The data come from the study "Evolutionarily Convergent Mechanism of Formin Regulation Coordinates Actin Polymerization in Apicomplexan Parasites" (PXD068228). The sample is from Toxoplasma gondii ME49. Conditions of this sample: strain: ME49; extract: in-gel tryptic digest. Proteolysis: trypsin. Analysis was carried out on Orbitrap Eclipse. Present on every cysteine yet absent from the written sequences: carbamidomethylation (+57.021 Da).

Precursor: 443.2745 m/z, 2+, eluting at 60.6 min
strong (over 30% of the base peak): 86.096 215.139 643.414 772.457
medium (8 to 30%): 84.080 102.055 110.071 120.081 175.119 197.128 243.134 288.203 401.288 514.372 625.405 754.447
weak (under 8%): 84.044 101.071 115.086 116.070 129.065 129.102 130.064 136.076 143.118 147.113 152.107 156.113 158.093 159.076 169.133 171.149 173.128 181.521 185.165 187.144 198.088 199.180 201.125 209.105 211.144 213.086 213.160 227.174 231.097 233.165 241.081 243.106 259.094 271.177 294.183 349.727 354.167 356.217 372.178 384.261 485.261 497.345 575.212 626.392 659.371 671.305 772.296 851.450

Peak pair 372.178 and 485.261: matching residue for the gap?
Gap of 113.083 observed, consistent with residue mass 113.084 for leucine or isoleucine (L/I).

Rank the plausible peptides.
LEELLLR - 98%

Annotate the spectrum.
- 86.096: Imm-L/I
- 643.414: y5
- 772.457: y6
- 215.139: a2
- 243.134: b2
- 514.372: y4
- 175.119: y1
- 401.288: y3
- 288.203: y2
- 102.055: Imm-E
- 754.447: y6-H2O
- 625.405: y5-H2O
- 372.178: b3
- 271.177: y2-NH3
- 199.180: internal-LL-CO
- 158.093: y1-NH3
- 84.044: Imm-E-H2O
- 384.261: y3-NH3
- 227.174: internal-LL
- 354.167: b3-H2O
- 259.094: internal-EE
- 356.217: internal-ELL
- 485.261: b4
- 626.392: y5-NH3
- 231.097: internal-EE-CO
- 497.345: y4-NH3
- 241.081: internal-EE-H2O

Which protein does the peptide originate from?
OST3/OST6 family protein (TGME49_295090, A0A125YXC4), residues 210 to 216; it is shared, with other genes numbering 1.

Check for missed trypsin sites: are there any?
Missed sites: 0.

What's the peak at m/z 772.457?
m/z: 772.457 | Ion: y6 | Description: the last 6 residues (EELLLR), charge 1+